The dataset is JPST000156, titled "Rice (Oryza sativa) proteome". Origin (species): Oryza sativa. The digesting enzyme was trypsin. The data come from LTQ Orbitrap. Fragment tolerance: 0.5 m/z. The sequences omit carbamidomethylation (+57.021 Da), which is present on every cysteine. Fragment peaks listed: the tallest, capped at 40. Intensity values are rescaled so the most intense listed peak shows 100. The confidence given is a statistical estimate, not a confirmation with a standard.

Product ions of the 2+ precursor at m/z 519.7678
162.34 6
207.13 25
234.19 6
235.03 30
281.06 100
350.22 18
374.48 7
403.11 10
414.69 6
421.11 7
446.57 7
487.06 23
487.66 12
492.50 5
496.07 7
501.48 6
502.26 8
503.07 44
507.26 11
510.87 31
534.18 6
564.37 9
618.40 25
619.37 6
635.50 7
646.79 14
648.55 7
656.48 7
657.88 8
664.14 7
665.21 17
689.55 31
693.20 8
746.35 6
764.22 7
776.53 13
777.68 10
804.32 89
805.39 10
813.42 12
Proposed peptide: SFDAMLVQK
Confidence: 99%
Modifications: none
Elemental formula: C46H75N11O14S
Monoisotopic mass: 1037.5216 Da
Residues whose order the peaks leave open: S1-F2, Q8-K9
Fragment matches:
- a2, 207.13
- b2, 235.03
- b3, 350.22
- b4-H2O, 403.11
- b4, 421.11
- y4, 487.06
- p-H2O++, 510.87
- b5-H2O, 534.18
- y5, 618.40
- y5 isotope, 619.37
- b6, 665.21
- y6, 689.55
- b7-H2O, 746.35
- b7, 764.22
- y7, 804.32
- y7 isotope, 805.39